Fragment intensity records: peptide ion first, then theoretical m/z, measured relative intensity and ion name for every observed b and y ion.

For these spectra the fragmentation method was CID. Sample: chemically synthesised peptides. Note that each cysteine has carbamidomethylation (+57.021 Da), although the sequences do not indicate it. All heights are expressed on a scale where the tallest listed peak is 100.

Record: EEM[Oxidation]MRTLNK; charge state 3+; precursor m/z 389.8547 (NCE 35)
(131.0815,1) y2^2
(147.1128,4) y1
(238.1474,4) y4^2
(259.0925,7) b2
(261.1557,17) y2
(316.1979,100) y5^2
(347.1384,6) b5^2
(374.2398,31) y3
(381.7182,91) y6^2
(397.6622,1) b6^2
(406.1279,1) b3
(454.2042,2) b7^2
(455.2359,48) y7^2
(475.2875,36) y4
(511.2257,3) b8^2
(519.7571,14) y8^2
(537.1683,1) b4
(631.3886,1) y5
(693.2695,1) b5
(762.4291,1) y6

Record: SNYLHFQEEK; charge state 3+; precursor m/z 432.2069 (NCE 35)
(147.1128,2) y1
(202.0822,10) b2
(203.1026,1) y3^2
(267.1319,1) y4^2
(276.1554,7) y2
(308.1479,1) b5^2
(340.6661,3) y5^2
(365.1456,4) b3
(381.6821,1) b6^2
(405.1980,2) y3
(409.1956,23) y6^2
(465.7376,20) y7^2
(478.2296,1) b4
(510.2327,2) b8^2
(533.2566,2) y4
(547.2693,100) y8^2
(574.7540,1) b9^2
(604.2908,14) y9^2
(615.2885,1) b5
(680.3250,3) y5
(762.3569,1) b6
(817.3839,1) y6
(890.4155,1) b7
(930.4680,1) y7
(1019.4581,1) b8

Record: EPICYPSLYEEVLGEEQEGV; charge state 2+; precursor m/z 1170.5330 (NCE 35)
(340.1867,1) b3
(432.2089,3) y4
(500.2173,2) b4
(561.2515,11) y5
(663.2807,6) b5
(690.2941,3) y6
(747.3156,37) y7
(760.3334,1) b6
(847.3655,3) b7
(860.3996,43) y8
(959.4680,13) y9
(960.4495,18) b8
(1088.5106,12) y10
(1123.5128,16) b9
(1217.5532,12) y11
(1252.5554,15) b10
(1380.6166,19) y12
(1381.5980,18) b11
(1480.6665,67) b12
(1493.7006,5) y13
(1593.7505,100) b13
(1650.7720,11) b14
(1677.7854,11) y15
(1779.8146,61) b15
(1840.8488,4) y16
(1908.8572,16) b16

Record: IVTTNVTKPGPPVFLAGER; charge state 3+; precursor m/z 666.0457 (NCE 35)
(213.1598,6) b2
(273.1557,1) y5^2
(304.1616,1) y2
(314.2074,3) b3
(346.6899,1) y6^2
(361.1830,2) y3
(415.2551,1) b4
(429.2582,1) b8^2
(432.2201,3) y4
(444.7505,1) y8^2
(477.7846,1) b9^2
(493.2769,8) y9^2
(506.2953,1) b10^2
(521.7877,1) y10^2
(529.2980,6) b5
(545.3042,3) y5
(554.8217,1) b11^2
(570.3140,32) y11^2
(603.3481,1) b12^2
(628.3665,16) b6
(652.8823,1) b13^2
(684.8853,100) y13^2
(692.3726,4) y6
(726.4165,1) b14^2
(729.4141,3) b7
(734.4196,25) y14^2
(782.9585,2) b15^2
(846.9878,1) b17^2
(857.5091,12) b8
(888.4938,4) y8
(911.5091,1) b18^2
(942.0229,6) y18^2
(954.5618,1) b9
(985.5466,1) y9
(1011.5833,1) b10
(1042.5680,1) y10
(1108.6361,1) b11
(1139.6207,5) y11
(1205.6888,1) b12
(1267.7157,1) y12
(1304.7573,1) b13
(1368.7634,1) y13
(1467.8318,1) y14

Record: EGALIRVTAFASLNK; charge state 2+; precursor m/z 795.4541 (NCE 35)
(258.1085,4) b3
(261.1557,24) y2
(370.2267,1) b7^2
(371.1925,4) b4
(374.2398,12) y3
(420.7505,1) b8^2
(426.2347,5) y8^2
(456.2691,3) b9^2
(461.2718,31) y4
(484.2766,3) b5
(529.8033,6) b10^2
(532.3090,23) y5
(553.8195,3) y10^2
(565.3218,6) b11^2
(608.8379,7) b12^2
(610.3615,8) y11^2
(640.3777,16) b6
(665.3799,3) b13^2
(666.9036,8) y12^2
(679.3774,27) y6
(702.4221,3) y13^2
(722.4014,17) b14^2
(730.9328,84) y14^2
(739.4461,16) b7
(750.4145,20) y7
(840.4938,31) b8
(851.4622,19) y8
(911.5309,49) b9
(950.5306,17) y9
(1058.5994,72) b10
(1106.6317,14) y10
(1129.6365,100) b11
(1216.6685,59) b12
(1219.7157,7) y11
(1329.7526,100) b13
(1332.7998,3) y12
(1443.7954,42) b14
(1460.8584,2) y14

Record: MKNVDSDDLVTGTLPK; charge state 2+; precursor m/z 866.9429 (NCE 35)
(244.1656,3) y2
(260.1427,8) b2
(357.2496,11) y3
(374.1856,13) b3
(414.7631,2) y8^2
(453.1871,2) b8^2
(458.2973,8) y4
(472.2766,2) y9^2
(473.2541,16) b4
(515.3188,11) y5
(559.2634,2) b10^2
(573.3060,3) y11^2
(588.2810,44) b5
(616.3665,52) y6
(638.2979,5) b12^2
(675.3130,8) b6
(680.3538,5) y13^2
(688.8218,6) b13^2
(715.4349,33) y7
(737.3752,4) y14^2
(745.3638,4) b14^2
(790.3400,19) b7
(801.4227,24) y15^2
(828.5189,33) y8
(905.3669,21) b8
(943.5459,30) y9
(1018.4510,9) b9
(1058.5729,17) y10
(1117.5194,32) b10
(1145.6049,100) y11
(1218.5671,14) b11
(1260.6318,99) y12
(1275.5885,5) b12
(1359.7002,34) y13
(1376.6362,13) b13
(1473.7432,72) y14
(1489.7203,46) b14
(1586.7731,1) b15
(1601.8381,1) y15

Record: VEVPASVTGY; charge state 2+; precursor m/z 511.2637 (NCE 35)
(182.0812,28) y1
(229.1183,30) b2
(239.1026,9) y2
(328.1867,50) b3
(340.1503,31) y3
(425.2395,2) b4
(439.2187,44) y4
(496.2766,18) b5
(526.2507,10) y5
(583.3086,48) b6
(597.2878,3) y6
(682.3770,32) b7
(694.3406,100) y7
(783.4247,14) b8
(793.4091,2) y8
(840.4462,50) b9

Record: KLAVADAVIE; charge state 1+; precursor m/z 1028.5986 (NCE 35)
(313.2234,1) b3
(360.2129,1) y3
(412.2918,4) b4
(431.2500,1) y4
(483.3289,6) b5
(546.2770,1) y5
(598.3559,16) b6
(617.3141,1) y6
(669.3930,15) b7
(716.3825,1) y7
(768.4614,85) b8
(787.4196,1) y8
(881.5455,100) b9
(900.5037,1) y9